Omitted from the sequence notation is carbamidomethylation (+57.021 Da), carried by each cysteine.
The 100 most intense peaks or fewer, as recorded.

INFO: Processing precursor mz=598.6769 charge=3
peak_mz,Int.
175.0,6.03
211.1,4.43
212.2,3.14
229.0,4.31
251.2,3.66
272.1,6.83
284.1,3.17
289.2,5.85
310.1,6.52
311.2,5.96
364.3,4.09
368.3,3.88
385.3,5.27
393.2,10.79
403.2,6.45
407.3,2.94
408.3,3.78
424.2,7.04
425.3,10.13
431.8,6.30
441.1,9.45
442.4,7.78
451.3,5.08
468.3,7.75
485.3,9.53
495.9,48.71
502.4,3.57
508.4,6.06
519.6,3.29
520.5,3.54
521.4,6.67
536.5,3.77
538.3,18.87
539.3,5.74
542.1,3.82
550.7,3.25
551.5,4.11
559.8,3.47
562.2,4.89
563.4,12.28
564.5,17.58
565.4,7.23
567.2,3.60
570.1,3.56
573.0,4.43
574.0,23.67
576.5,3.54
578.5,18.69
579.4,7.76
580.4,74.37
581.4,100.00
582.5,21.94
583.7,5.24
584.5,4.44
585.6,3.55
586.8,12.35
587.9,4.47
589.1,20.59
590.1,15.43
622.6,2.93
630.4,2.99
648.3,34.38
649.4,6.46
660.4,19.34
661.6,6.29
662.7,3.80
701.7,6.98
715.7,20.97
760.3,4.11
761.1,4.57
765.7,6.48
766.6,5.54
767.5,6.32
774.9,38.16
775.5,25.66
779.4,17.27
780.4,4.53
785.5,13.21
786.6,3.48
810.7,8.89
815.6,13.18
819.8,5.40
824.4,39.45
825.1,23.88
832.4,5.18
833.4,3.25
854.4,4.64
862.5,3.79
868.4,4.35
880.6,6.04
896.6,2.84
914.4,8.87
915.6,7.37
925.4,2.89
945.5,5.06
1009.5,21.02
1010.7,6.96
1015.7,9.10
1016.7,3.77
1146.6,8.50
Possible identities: {"R(+6)PTYAALTEHPWLVK(+6)": "confident, 99%"}
Precursor error: +3.4 ppm | Intensity explained: 19% | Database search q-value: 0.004 | Protein: MAP kinase kinase PBS2 (PBS2, P08018) | Residues: 611-625 | Neutral mass: 1793.009 Da
Peak assignments:
y6++	393.2
b8++	441.1
y8++	508.4
y4+	551.5
b10++	574.0
y5+	648.3
b12++	715.7
b7+	779.4
b7+ 13C	780.4
y6+	785.5
y6+ 13C	786.6
b8+	880.6
y7+	914.4
b9+	1009.5
y8+	1015.7
y8+ 13C	1016.7
b10+	1146.6

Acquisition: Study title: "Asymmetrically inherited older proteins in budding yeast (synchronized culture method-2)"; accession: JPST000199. Source species: Saccharomyces cerevisiae. Virgin G1 cells cell-surface biotinylated, one synchronized cycle with stable-isotope amino acid labelling of new proteins; mothers and daughters separated; proteins fractionated (24 fractions) and analysed by LC-MS/MS on LTQ Orbitrap. Conditions of this sample: run type: fraction series; material: daughter cells; time: one synchronized cell cycle from virgin G1 cells; fraction: 22. The digest was prepared with trypsin. Instrument of acquisition: LTQ Orbitrap. Fragment masses are of low resolution, good to about 0.5 m/z.